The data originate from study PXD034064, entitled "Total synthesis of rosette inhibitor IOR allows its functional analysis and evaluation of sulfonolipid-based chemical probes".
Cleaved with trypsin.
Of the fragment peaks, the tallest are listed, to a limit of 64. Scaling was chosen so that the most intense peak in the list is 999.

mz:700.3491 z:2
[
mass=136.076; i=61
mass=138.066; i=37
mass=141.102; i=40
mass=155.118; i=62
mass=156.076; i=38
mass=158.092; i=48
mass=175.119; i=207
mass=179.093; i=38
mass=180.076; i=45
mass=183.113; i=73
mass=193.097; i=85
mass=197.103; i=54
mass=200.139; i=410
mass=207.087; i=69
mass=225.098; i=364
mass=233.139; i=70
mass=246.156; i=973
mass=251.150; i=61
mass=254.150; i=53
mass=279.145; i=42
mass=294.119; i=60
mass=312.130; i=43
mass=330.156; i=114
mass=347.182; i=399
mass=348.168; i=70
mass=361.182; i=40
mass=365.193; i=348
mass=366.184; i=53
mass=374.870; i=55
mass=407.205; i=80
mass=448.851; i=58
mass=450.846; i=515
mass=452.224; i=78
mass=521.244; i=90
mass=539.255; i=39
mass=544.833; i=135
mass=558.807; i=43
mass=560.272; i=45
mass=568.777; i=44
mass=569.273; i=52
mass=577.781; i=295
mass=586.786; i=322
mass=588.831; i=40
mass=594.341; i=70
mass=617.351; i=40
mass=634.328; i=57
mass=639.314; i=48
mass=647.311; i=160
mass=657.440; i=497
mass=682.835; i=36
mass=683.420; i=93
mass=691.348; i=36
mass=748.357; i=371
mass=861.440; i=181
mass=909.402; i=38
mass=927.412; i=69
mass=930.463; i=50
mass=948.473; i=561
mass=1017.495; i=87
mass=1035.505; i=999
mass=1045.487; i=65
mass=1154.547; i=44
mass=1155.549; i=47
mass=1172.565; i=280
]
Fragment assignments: 158.092: y1-NH3, 175.119: y1, 197.103: internal-HS-CO, 200.139: a2, 207.087: internal-HS-H2O, 225.098: internal-HS, 246.156: y2, 251.150: internal-IH, 294.119: internal-HSS-H2O, 312.130: internal-HSS, 347.182: b3-H2O, 348.168: b3-NH3, 361.182: y3, 365.193: b3, 452.224: b4, 521.244: b5-H2O, 539.255: b5, 560.272: y5, 577.781: b11++, 586.786: y11++, 634.328: b6-H2O, 647.311: y6, 691.348: precursor-H2O++, 748.357: y7, 861.440: y8, 930.463: y9-H2O, 948.473: y9, 1017.495: y10-H2O, 1035.505: y10, 1154.547: b11, 1155.549: b11 isotope, 1172.565: y11
Possible peptides:
1. NIHSSITSAQDAR | 99%
Mods: none; Molecular formula: C56H94N20O22; Calculated mass: 1398.6852 Da; Error: -1.1 ppm; Bonds covered: 10 of 12; From protein: CCT-theta (PTSG_12673, F2UHS5); Species: Salpingoeca rosetta; Precursor neutral mass: 1398.684 Da; Residues whose order the peaks leave open: N1-I2, A9-Q10